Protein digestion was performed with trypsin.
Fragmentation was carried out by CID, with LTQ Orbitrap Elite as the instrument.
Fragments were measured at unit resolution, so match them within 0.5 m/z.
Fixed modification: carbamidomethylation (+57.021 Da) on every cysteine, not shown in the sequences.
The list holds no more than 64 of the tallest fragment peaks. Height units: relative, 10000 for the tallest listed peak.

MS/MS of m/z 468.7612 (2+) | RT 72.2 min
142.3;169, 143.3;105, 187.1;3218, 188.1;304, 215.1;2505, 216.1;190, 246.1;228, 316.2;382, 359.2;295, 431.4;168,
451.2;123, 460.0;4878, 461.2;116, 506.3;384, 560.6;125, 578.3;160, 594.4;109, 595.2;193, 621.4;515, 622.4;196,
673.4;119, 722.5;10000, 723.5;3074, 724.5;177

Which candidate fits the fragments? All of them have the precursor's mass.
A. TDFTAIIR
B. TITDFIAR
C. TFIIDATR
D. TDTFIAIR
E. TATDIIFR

Option B, TITDFIAR. Matching b and y ions: 0 for A, 9 for B, 0 for C, 2 for D and 0 for E.

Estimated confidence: secure, 99%
Ion assignments:
m/z 187.1: a2
m/z 215.1: b2
m/z 246.1: y2
m/z 316.2: b3
m/z 359.2: y3
m/z 460.0: precursor-H2O++
m/z 506.3: y4
m/z 578.3: b5
m/z 621.4: y5
m/z 622.4: y5 isotope
m/z 722.5: y6
m/z 723.5: y6 isotope